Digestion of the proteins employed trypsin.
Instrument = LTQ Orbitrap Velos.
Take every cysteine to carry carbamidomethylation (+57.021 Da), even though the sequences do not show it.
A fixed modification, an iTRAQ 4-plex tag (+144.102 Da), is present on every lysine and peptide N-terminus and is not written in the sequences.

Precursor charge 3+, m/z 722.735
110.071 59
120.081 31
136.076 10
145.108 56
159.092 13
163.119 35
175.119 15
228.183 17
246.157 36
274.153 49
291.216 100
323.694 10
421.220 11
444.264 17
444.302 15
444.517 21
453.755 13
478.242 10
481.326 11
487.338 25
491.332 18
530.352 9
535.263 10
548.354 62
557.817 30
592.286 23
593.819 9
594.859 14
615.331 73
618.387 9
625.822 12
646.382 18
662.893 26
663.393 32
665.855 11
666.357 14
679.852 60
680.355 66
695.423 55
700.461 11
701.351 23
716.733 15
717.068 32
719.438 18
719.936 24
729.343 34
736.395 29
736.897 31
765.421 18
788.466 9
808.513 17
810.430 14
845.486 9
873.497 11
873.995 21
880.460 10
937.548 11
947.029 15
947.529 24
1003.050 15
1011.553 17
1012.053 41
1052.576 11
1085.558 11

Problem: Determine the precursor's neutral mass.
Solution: It comes to 2165.183 Da, via (m/z − 1.00728) × 3.

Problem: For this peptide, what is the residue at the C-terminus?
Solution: Residue: lysine (K).

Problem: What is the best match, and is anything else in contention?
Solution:
1) EFGGGHIKDELFGTVK (confidence 0.99)

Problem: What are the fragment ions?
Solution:
  291.216 y1
  491.332 y3
  548.354 y4
  695.423 y5
  808.513 y6
  937.548 y7
  1052.576 y8
  662.893 y9²⁺
  719.438 y10²⁺
  873.497 y14²⁺
  947.029 y15²⁺
  274.153 b1
  421.220 b2
  478.242 b3
  535.263 b4
  592.286 b5
  729.343 b6
  557.817 b8²⁺
  615.331 b9²⁺
  679.852 b10²⁺
  736.395 b11²⁺
  246.157 a1
  701.351 a6
  716.733 parent-H2O³⁺
  717.068 parent-NH3³⁺
  110.071 Imm-H
  120.081 Imm-F
  145.108 intact tag
  663.393 y9²⁺ M+1
  680.355 b10²⁺ M+1
  719.936 y10²⁺ M+1
  736.897 b11²⁺ M+1
  873.995 y14²⁺ M+1
  947.529 y15²⁺ M+1

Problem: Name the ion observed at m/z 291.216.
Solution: m/z 291.216 represents y1, namely the last residue (K), charge 1+.

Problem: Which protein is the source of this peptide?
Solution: Twinfilin-2 (TWF2, Q6IBS0), residues 111 to 126.